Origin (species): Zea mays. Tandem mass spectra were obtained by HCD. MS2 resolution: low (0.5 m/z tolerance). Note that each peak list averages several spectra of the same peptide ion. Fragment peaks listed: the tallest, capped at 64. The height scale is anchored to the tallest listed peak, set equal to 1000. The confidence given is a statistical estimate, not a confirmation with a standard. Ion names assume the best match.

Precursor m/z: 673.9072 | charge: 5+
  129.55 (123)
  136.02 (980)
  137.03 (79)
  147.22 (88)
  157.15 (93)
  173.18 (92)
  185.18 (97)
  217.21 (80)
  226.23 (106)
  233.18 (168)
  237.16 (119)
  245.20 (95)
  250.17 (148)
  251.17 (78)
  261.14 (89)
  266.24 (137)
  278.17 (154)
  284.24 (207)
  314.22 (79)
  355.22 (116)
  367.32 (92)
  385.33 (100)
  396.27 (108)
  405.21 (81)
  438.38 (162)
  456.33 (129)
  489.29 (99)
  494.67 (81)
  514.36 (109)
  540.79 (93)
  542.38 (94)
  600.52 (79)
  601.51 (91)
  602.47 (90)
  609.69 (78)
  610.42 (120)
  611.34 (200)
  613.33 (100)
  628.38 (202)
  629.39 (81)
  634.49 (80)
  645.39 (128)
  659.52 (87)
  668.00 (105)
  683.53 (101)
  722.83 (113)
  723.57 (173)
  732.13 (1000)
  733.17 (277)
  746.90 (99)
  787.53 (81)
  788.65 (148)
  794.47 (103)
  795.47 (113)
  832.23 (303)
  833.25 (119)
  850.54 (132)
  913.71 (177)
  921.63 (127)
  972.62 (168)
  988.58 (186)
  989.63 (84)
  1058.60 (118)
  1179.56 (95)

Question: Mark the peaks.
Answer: [(147.22, "y1 +K"), (284.24, "y2 +H"), (634.49, "y5 +NHV"), (850.54, "y7 +SE"), (921.63, "y8 +A"), (1058.60, "y9 +H"), (683.53, "y11++ +FC(+57.02)"), (732.13, "y12++ +P"), (788.65, "y13++ +L"), (832.23, "y14++ +S"), (913.71, "y15++ +Y"), (157.15, "b2 +VG"), (645.39, "b6"), (514.36, "b5-NH3"), (628.38, "b6-NH3"), (226.23, "a3"), (266.24, "y2-H2O or b5++"), (136.02, "imm Y"), (629.39, "b6-NH3 M+1")]

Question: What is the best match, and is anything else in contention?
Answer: VGPYNNPQETYNYYSLPFC(+57.02)HASENHVHK
How sure: 99%

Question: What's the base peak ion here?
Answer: The peak at m/z 732.13 is assigned to y12++, which represents the last 12 residues (PFCHASENHVHK), charge 2+.

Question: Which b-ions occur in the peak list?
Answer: b2 and b6.

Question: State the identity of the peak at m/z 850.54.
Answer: m/z 850.54 is due to y7, that is, the last 7 residues (SENHVHK), charge 1+.

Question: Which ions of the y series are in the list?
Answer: y1, y2, y5, y7, y8, y9, y11, y12, y13, y14 and y15.